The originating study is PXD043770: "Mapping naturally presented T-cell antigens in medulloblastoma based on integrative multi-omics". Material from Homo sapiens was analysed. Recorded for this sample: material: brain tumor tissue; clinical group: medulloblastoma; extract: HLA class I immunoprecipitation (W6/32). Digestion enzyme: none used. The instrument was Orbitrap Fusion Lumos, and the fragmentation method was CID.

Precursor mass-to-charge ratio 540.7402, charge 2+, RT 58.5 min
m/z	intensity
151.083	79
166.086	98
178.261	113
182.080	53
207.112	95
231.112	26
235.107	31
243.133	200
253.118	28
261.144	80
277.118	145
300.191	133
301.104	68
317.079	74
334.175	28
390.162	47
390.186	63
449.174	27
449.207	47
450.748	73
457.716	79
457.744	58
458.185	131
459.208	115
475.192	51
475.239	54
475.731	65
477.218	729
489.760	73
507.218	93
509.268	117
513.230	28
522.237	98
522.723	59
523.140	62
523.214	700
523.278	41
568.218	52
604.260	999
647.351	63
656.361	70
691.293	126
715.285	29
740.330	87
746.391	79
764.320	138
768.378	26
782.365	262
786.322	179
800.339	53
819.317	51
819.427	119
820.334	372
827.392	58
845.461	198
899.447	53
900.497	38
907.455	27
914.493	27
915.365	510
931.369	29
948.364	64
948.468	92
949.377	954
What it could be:
1. YPEDVSEEL - 0.99
Modified residues: none | Molecular formula: C47H69N9O20 | Share of listed intensity explained: 42% | Backbone bonds with an ion: 5 of 8 | Protein match: Moesin (MSN, P26038) | Residues: 85-93
Matched peaks:
151.083	79	none
166.086	98	none
178.261	113	none
182.080	53	none
207.112	95	none
231.112	26	none
235.107	31	none
243.133	200	y2-H2O+
253.118	28	none
261.144	80	y2+
277.118	145	none
300.191	133	none
301.104	68	none
317.079	74	none
334.175	28	none
390.162	47	b3+
390.186	63	y3+
449.174	27	none
449.207	47	none
450.748	73	none
457.716	79	none
457.744	58	none
458.185	131	none
459.208	115	y4-H2O+
475.192	51	none
475.239	54	none
475.731	65	none
477.218	729	y4+
489.760	73	none
507.218	93	none
509.268	117	none
513.230	28	none
522.237	98	none
522.723	59	none
523.140	62	none
523.214	700	none
523.278	41	none
568.218	52	none
604.260	999	b5+
647.351	63	none
656.361	70	none
691.293	126	b6+
715.285	29	none
740.330	87	none
746.391	79	none
764.320	138	none
768.378	26	none
782.365	262	none
786.322	179	none
800.339	53	none
819.317	51	none
819.427	119	none
820.334	372	b7+
827.392	58	none
845.461	198	none
899.447	53	none
900.497	38	none
907.455	27	none
914.493	27	none
915.365	510	none
931.369	29	b8-H2O+
948.364	64	none
948.468	92	none
949.377	954	b8+
Likely also present: DPHAM[Oxidation]FAEF/2 at m/z 540.73, with 166.09 (y1+), 513.23 (y4+), 568.22 (b5+), 715.29 (b6+), 786.32 (b7+), 915.37 (b8+)